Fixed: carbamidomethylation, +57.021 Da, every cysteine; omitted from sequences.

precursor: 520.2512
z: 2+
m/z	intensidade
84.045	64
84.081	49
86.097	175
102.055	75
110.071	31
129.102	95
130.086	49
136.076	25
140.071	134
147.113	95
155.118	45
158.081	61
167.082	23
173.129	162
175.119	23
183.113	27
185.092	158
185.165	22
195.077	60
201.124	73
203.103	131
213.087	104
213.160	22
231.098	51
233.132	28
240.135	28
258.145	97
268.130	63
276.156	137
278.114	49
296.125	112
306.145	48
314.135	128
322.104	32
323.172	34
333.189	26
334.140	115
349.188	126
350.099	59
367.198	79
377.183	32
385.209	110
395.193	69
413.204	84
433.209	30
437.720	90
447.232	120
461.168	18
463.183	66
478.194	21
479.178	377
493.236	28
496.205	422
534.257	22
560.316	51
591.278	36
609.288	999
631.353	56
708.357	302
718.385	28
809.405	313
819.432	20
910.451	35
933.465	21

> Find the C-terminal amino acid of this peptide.
K, lysine.

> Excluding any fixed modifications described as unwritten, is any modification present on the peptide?
Yes, it carries acetylation on the N-terminus.

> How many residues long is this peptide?
8 residues long.

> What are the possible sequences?
(ac)-STTERFEK
Est. probability: 90%

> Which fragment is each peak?
| m/z | ion |
|---|---|
| 809.41 | y6+ |
| 708.36 | y5+ |
| 276.16 | y2+ |
| 203.10 | a2+ |
| 314.14 | b3-H2O+ |
| 447.23 | y7-NH3++ |
| 213.09 | b2-H2O+ |
| 258.15 | y2-H2O+ |
| 129.10 | y1-H2O+ |
| 147.11 | y1+ |
| 102.06 | a1+ |
| 84.05 | E-H2O immonium |
| 231.10 | b2+ |
| 84.08 | K-NH3 immonium |
| 130.09 | y1-NH3+ |
| 910.45 | y7+ |
| 534.26 | int. TERF |
| 461.17 | b4+ |

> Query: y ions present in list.
y1, y2, y5, y6 and y7.

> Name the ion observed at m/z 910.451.
The ion y7+ gives the peak at m/z 910.451; it corresponds to the last 7 residues (TTERFEK), charge 1+.